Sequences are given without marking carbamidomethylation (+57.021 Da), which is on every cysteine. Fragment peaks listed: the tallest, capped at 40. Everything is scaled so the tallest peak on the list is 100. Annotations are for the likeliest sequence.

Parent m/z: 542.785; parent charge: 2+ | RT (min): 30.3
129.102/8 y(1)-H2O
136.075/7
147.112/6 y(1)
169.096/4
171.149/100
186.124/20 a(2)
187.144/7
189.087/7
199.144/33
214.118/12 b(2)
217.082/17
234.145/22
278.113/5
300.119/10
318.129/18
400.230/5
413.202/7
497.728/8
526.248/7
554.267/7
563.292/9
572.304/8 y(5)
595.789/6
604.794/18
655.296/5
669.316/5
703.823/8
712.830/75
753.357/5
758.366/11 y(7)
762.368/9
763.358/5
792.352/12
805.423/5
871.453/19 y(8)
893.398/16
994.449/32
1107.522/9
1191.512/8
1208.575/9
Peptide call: NVLGEPVDNK
Posterior probability: 0.85
Lower-ranked matches: other (0.15)
PTMs: none | Theoretical neutral mass: 1083.5560 Da | Matched intensity: 14% | Bond coverage: 4 of 9 | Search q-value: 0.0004 | Organism: Synechocystis sp. | Stretches of unproven order: N1-V2, G4-E5, P6-N9

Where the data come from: Taxonomy: Synechocystis sp. PCC 6803 substr. GT-S. Sample conditions: treatment: BS3 chemical cross-linking. For digestion, trypsin was used. Instrument for these spectra: Q Exactive HF.